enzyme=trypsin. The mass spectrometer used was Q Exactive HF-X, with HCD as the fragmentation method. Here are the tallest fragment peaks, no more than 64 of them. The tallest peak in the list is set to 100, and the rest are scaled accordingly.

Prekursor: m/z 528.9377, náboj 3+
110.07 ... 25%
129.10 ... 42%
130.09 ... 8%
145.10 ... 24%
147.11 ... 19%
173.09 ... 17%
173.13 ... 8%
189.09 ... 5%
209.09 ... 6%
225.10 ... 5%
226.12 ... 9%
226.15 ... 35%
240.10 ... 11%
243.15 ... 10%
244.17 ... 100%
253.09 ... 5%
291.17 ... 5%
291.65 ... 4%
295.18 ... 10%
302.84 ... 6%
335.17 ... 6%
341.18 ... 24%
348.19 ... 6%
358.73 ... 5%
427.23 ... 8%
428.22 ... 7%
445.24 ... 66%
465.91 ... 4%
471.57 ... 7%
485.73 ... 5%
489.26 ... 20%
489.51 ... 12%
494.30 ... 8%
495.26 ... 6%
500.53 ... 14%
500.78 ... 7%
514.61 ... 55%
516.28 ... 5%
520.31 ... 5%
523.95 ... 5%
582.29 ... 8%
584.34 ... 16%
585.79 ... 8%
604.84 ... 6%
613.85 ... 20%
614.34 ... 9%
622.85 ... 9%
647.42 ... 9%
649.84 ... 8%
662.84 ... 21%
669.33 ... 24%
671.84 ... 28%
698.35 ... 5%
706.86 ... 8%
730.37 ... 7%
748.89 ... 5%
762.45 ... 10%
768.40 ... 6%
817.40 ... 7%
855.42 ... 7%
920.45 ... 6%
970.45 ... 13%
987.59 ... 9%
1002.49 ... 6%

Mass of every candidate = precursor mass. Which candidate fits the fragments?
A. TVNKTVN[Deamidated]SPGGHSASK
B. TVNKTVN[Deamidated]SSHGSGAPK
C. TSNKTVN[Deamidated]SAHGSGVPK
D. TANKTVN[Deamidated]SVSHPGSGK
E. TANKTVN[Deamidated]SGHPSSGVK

Best fit: D

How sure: 0.99
Identified fragments: y1 147.11, y3 291.17, y4 348.19, y5 445.24, y6 582.29, y6^2 291.65, y7 669.33, y7^2 335.17, y8 768.40, y9 855.42, y9^2 428.22, y10 970.45, y10^2 485.73, y12^2 585.79, y13^2 649.84, y14^2 706.86, y14^3 471.57, y15^3 495.26, b2 173.09, b5 516.28, b7 730.37, b8 817.40, y1-18 129.10, y1-17 130.09, y5-18 427.23, y14-17^2 698.35, a2 145.10, imm H 110.07